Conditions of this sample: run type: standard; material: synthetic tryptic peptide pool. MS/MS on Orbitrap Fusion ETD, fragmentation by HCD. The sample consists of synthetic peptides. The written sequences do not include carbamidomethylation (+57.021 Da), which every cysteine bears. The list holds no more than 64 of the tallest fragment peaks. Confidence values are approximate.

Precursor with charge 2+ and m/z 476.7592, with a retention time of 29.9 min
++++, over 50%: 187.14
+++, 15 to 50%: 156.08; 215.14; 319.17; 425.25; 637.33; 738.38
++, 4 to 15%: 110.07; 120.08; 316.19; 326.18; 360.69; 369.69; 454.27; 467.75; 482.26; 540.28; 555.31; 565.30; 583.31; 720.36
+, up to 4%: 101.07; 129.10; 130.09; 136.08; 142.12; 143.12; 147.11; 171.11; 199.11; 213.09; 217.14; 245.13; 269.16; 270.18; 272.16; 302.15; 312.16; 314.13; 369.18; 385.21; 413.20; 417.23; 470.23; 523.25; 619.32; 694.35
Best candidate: TITPDVGLH (prob. 99%)
PTMs: none; Molecular formula: C42H69N11O14; Calculated mass: 951.5025 Da; Error: +1.4 ppm; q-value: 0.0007; Termini: one end was not made by the enzyme; Order taken from the database: T1-I2
Fragment annotation: 187.14 a2+, 215.14 b2+, 738.38 y7+, 637.33 y6+, 319.17 y6++, 156.08 y1+, 425.25 y4+, 369.69 y7++, 540.28 y5+, 326.18 y3+, 316.19 b3+, 482.26 internal-PDVGL, 467.75 precursor-H2O++, 110.07 imm(H), 720.36 y7-H2O+, 360.69 y7-H2O++, 269.16 y2+, 369.18 internal-PDVG, 417.23 y8-H2O++, 619.32 y6-H2O+, 171.11 internal-GL, 143.12 internal-GL-CO, 270.18 internal-VGL, 199.11 internal-TP, 314.13 internal-TPD, 213.09 internal-PD, 312.16 internal-PDV, 413.20 internal-TPDV, 385.21 internal-DVGL